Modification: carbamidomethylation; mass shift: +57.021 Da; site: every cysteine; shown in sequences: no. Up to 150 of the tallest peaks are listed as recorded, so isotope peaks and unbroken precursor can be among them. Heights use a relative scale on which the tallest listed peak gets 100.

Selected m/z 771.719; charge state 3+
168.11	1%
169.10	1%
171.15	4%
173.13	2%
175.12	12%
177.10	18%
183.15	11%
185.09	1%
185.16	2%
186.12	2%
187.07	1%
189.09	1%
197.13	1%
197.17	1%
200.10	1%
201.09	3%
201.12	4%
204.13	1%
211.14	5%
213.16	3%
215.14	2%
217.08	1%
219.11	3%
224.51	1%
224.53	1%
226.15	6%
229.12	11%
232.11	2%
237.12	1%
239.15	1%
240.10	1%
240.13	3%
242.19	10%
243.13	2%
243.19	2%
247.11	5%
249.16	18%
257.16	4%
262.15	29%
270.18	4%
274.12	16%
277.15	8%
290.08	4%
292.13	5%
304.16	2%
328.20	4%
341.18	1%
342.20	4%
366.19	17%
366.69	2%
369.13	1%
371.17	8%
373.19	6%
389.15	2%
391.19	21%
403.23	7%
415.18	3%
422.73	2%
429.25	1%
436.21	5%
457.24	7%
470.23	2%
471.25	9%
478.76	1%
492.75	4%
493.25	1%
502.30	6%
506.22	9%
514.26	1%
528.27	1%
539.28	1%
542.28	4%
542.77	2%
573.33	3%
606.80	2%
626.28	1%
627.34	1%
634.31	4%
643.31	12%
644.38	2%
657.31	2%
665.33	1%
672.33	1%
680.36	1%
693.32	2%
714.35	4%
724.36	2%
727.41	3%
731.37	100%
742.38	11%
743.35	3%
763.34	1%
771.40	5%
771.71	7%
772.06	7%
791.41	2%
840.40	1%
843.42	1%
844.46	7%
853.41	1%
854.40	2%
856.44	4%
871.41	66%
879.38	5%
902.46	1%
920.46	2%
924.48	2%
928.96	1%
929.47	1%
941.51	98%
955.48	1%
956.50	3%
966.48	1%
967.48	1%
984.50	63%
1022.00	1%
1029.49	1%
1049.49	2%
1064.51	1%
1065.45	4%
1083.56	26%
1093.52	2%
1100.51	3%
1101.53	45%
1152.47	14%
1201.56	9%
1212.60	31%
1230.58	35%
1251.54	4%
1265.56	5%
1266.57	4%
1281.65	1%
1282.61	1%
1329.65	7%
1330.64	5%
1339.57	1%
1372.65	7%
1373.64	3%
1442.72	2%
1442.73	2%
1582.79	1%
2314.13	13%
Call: KGAAEGEVEIVECPLPKDESR
Estimated confidence: high, 99%
Chemical formula: C97H161N27O36S; Share of listed intensity explained: 74%; Bonds covered: 19 of 20; Observed mass: 2312.135 Da; Order taken from the database: K1-G2
Fragment matches: 168.11 -> b2-H2O | 169.10 -> b2-NH3 | 175.12 -> y1 | 183.15 -> int PL-CO | 185.16 -> int IV-CO | 186.12 -> b2 | 187.07 -> int EG | 189.09 -> int ES-CO | 200.10 -> int GAA | 201.09 -> int AE | 201.12 -> int EV-CO | 211.14 -> int PL | 213.16 -> int IV | 215.14 -> int EI-CO | 217.08 -> int ES | 226.15 -> int PK | 229.12 -> int EV | 239.15 -> b3-H2O | 240.13 -> b3-NH3 | 243.13 -> int EI | 257.16 -> b3 | 262.15 -> y2 | 290.08 -> int EC | 328.20 -> b4 | 341.18 -> int PKD | 342.20 -> int VEI | 366.19 -> y6^2 | 366.69 -> y6^2 isotope | 371.17 -> int CPL | 373.19 -> y3-H2O | 389.15 -> int VEC | 391.19 -> y3 | 415.18 -> int EGEV | 422.73 -> y7^2 | 429.25 -> a5 | 436.21 -> b9^2 | 457.24 -> b5 | 471.25 -> y8^2 | 492.75 -> b10^2 | 506.22 -> y4 | 514.26 -> b6 | 542.28 -> b11^2 | 626.28 -> b7-NH3 | 634.31 -> y5 | 643.31 -> b7 | 665.33 -> y11^2 | 680.36 -> int PLPKDE | 724.36 -> b8-H2O | 731.37 -> y6 | 742.38 -> b8 | 843.42 -> a9 | 844.46 -> y7 | 853.41 -> b9-H2O | 854.40 -> b9-NH3 | 871.41 -> b9 | 924.48 -> y8-NH3 | 928.96 -> y16^2 | 941.51 -> y8 | 956.50 -> a10 | 966.48 -> b10-H2O | 967.48 -> b10-NH3 | 984.50 -> b10 | 1064.51 -> y19^2 | 1083.56 -> b11 | 1101.53 -> y9 | 1212.60 -> b12 | 1230.58 -> y10 | 1329.65 -> y11 | 1372.65 -> b13 | 1442.73 -> y12 | 1582.79 -> b15

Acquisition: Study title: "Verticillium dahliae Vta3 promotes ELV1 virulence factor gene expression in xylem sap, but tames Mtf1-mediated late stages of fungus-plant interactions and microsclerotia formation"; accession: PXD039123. The material is from Verticillium dahliae JR2. The study examines how the transcription factor Vta3 of the tomato wilt fungus Verticillium dahliae controls virulence genes and the regulator Mtf1. For proteomics, GFP-Trap pull-downs from the wild type, a free-GFP strain and a Vta3-GFP strain tested whether Mtf1 co-purifies with Vta3. Sample conditions: strain: JR2; material: mycelium; medium: potato dextrose medium; time: 5 days growth; extract: GFP-Trap pull-down eluate. Proteins were subjected to digestion with trypsin. The data come from Q Exactive HF. Processing: isotope clusters collapsed and converted to charge 1; other peaks left as measured.